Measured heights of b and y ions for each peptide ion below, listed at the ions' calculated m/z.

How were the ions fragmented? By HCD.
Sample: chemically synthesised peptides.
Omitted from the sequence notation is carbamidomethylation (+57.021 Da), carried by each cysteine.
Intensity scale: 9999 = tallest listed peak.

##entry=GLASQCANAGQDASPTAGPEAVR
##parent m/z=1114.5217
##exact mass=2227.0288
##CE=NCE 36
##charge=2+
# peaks
	peak 171.113 2500 [b2]
	peak 175.119 3401 [y1]
	peak 242.150 1800 [b3]
	peak 274.187 1100 [y2]
	peak 329.182 700 [b4]
	peak 345.224 2600 [y3]
	peak 457.241 300 [b5]
	peak 474.267 300 [y4]
	peak 571.320 2199 [y5]
	peak 628.341 6098 [y6]
	peak 699.378 2500 [y7]
	peak 800.426 900 [y8]
	peak 802.351 200 [b8]
	peak 873.388 300 [b9]
	peak 897.479 9999 [y9]
	peak 984.511 4699 [y10]
	peak 1055.548 7402 [y11]
	peak 1170.575 3401 [y12]
	peak 1298.634 1100 [y13]
	peak 1355.655 6601 [y14]
	peak 1426.692 2800 [y15]
	peak 1540.735 2400 [y16]
	peak 1611.772 1800 [y17]
	peak 1771.803 1000 [y18]

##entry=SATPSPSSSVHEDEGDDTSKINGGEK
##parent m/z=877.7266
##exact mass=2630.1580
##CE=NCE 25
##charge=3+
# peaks
	peak 159.076 1817 [b2]
	peak 260.124 3332 [b3]
	peak 390.198 303 [y4]
	peak 444.209 606 [b5]
	peak 504.241 303 [y5]
	peak 610.791 151 [y12++]
	peak 617.325 303 [y6]
	peak 675.313 454 [y13++]
	peak 732.826 151 [y14++]
	peak 865.877 303 [y16++]
	peak 933.500 151 [y9]
	peak 958.927 151 [y18++]
	peak 1002.443 151 [y19++]
	peak 1045.959 151 [y20++]
	peak 1094.485 5303 [y21++]
	peak 1138.001 1666 [y22++]
	peak 1178.512 757 [b24++]
	peak 1186.528 9999 [y23++]
	peak 1237.052 606 [y24++]

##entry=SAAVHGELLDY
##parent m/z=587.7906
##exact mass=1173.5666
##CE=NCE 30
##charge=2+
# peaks
	peak 159.076 1600 [b2]
	peak 182.081 9999 [y1]
	peak 230.114 700 [b3]
	peak 297.108 9398 [y2]
	peak 326.656 300 [b7++]
	peak 383.198 500 [b8++]
	peak 410.192 400 [y3]
	peak 466.241 2600 [b5]
	peak 497.254 400 [b10++]
	peak 523.262 800 [b6]
	peak 652.305 4899 [b7]
	peak 765.389 9999 [b8]
	peak 846.399 300 [y7]
	peak 878.473 5200 [b9]
	peak 993.500 6298 [b10]
	peak 1016.505 600 [y9]

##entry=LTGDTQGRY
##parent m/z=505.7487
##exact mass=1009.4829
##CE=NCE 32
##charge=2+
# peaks
	peak 182.081 3899 [y1]
	peak 215.139 3501 [b2]
	peak 312.659 200 [y5++]
	peak 338.182 300 [y2]
	peak 387.187 300 [b4]
	peak 395.204 2199 [y3]
	peak 449.207 1100 [y8++]
	peak 523.262 1300 [y4]
	peak 616.294 200 [b6]
	peak 624.310 3701 [y5]
	peak 739.337 1300 [y6]
	peak 796.358 9999 [y7]
	peak 829.416 300 [b8]
	peak 897.406 4399 [y8]

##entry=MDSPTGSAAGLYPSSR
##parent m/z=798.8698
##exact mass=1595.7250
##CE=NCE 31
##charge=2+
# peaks
	peak 175.119 800 [y1]
	peak 247.075 1400 [b2]
	peak 334.107 1899 [b3]
	peak 349.183 400 [y3]
	peak 446.236 7299 [y4]
	peak 532.207 300 [b5]
	peak 609.299 4399 [y5]
	peak 632.320 2800 [y13++]
	peak 676.261 200 [b7]
	peak 722.383 1100 [y6]
	peak 779.405 6401 [y7]
	peak 850.442 6401 [y8]
	peak 921.479 4599 [y9]
	peak 1008.511 5200 [y10]
	peak 1065.532 9999 [y11]
	peak 1166.580 3798 [y12]
	peak 1263.633 2500 [y13]
	peak 1350.665 600 [y14]
	peak 1465.692 400 [y15]

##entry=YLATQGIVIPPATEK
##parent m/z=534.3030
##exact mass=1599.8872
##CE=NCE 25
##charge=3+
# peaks
	peak 147.113 300 [y1]
	peak 277.155 1100 [b2]
	peak 321.676 8700 [y6++]
	peak 348.192 200 [b3]
	peak 378.219 600 [y7++]
	peak 545.293 700 [y5]
	peak 577.298 400 [b5]
	peak 634.320 1800 [b6]
	peak 642.346 9999 [y6]
	peak 719.419 300 [y14++]
	peak 747.404 2500 [b7]
	peak 755.430 1000 [y7]
	peak 846.472 4199 [b8]
	peak 854.498 1100 [y8]
	peak 959.556 400 [b9]

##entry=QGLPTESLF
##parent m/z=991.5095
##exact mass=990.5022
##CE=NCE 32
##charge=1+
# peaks
	peak 186.087 1400 [b2]
	peak 299.171 3798 [b3]
	peak 495.245 600 [y4]
	peak 626.314 1200 [b6]
	peak 693.345 9999 [y6]
	peak 713.346 1100 [b7]
	peak 806.429 700 [y7]
	peak 826.430 700 [b8]

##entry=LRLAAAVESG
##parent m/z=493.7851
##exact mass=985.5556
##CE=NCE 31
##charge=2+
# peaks
	peak 163.071 7499 [y2]
	peak 270.192 200 [b2]
	peak 292.114 800 [y3]
	peak 298.698 600 [b6++]
	peak 348.232 700 [b7++]
	peak 391.182 200 [y4]
	peak 412.753 400 [b8++]
	peak 454.314 400 [b4]
	peak 456.269 200 [b9++]
	peak 525.351 1000 [b5]
	peak 596.388 7797 [b6]
	peak 695.456 9999 [b7]
	peak 824.499 9599 [b8]

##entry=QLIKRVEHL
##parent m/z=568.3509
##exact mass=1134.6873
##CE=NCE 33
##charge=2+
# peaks
	peak 242.150 3152 [b2]
	peak 269.161 4565 [y2]
	peak 391.238 1413 [y6++]
	peak 502.804 8261 [b8++]
	peak 653.373 2391 [y5]
	peak 781.468 5327 [y6]
	peak 867.541 2500 [b7]
	peak 894.552 9999 [y7]